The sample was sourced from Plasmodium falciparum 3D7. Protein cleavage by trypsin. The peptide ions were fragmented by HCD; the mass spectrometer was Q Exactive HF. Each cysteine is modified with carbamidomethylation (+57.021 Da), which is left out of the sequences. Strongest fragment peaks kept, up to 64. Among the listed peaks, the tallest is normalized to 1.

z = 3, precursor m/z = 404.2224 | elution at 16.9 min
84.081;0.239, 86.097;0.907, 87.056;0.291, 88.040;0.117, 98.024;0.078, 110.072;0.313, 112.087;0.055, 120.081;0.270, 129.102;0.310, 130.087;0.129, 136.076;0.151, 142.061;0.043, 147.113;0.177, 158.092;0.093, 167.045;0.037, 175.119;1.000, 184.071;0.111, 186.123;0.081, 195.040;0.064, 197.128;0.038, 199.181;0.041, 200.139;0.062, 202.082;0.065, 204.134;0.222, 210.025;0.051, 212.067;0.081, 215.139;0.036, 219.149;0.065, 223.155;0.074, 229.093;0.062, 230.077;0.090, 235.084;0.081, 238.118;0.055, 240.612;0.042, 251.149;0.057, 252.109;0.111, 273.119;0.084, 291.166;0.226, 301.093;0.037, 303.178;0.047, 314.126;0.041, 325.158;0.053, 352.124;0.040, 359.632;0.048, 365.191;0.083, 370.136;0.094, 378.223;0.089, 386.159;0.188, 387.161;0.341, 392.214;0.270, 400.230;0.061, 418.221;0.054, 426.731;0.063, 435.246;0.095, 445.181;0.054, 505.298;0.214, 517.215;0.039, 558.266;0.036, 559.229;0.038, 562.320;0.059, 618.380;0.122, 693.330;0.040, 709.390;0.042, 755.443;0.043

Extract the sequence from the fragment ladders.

Precursor m/z = 404.2224, charge = 3+, neutral mass = 1209.645 Da.

y ions in order from the C-terminus, measured from water plus a proton (19.018):
y1 147.113: +128.095 = K
y2 204.134: +57.021 = G
y3 291.166: +87.032 = S
y4 392.214: +101.048 = T
y5 505.298: +113.084 = L/I
y6 618.380: +113.082 = L/I
y7 755.443: +137.063 = H
Delta mass, final y ion to intact peptide (MH+): 455.21 = an open gap

From these steps alone: <gap 455.21>HLLTSGK. Each L may be isoleucine.

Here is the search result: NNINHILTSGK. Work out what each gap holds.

The gap of 455.21 is NNIN, calculated 455.213.
Whole peptide: calculated 1209.647 Da, measured 1209.645.

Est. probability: 0.99
Assignments: 147.113: y(1) +K; 204.134: y(2) +G; 291.166: y(3) +S; 392.214: y(4) +T; 505.298: y(5) +L; 618.380: y(6) +I; 755.443: y(7) +H; 378.223: y(7) 2+; 435.246: y(8) 2+ +N; 229.093: b(2) +NN; 129.102: y(1)-H2O; 130.087: y(1)-NH3; 186.123: y(2)-H2O; 426.731: y(8)-NH3 2+; 212.067: b(2)-NH3; 87.056: a(1); 365.191: internal INH; 84.081: imm(K-NH3); 86.097: imm(L/I); 110.072: imm(H)